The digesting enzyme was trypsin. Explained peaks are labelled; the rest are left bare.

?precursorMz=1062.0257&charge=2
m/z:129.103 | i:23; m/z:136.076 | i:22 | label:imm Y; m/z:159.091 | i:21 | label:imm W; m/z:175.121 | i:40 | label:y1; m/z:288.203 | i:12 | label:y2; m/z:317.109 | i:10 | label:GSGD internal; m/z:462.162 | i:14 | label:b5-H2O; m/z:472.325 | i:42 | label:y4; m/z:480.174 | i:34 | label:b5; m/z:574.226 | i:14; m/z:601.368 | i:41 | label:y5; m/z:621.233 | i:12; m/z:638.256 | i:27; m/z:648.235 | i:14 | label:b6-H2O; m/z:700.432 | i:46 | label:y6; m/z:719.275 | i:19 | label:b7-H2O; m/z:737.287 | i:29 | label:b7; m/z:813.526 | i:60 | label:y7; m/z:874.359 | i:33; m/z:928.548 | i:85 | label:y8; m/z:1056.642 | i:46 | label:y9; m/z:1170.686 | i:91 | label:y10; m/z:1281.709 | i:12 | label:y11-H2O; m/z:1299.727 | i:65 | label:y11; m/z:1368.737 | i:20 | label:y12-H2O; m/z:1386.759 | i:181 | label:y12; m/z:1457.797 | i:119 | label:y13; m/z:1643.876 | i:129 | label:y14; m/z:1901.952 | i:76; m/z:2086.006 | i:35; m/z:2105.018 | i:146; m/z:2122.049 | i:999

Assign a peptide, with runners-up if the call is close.
YGSGDWASENKDIVEALIR (0.99)

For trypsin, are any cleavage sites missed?
Yes, 1: after K11.

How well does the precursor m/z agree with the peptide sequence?
Error +1.8 ppm vs. calculated m/z 1062.0238.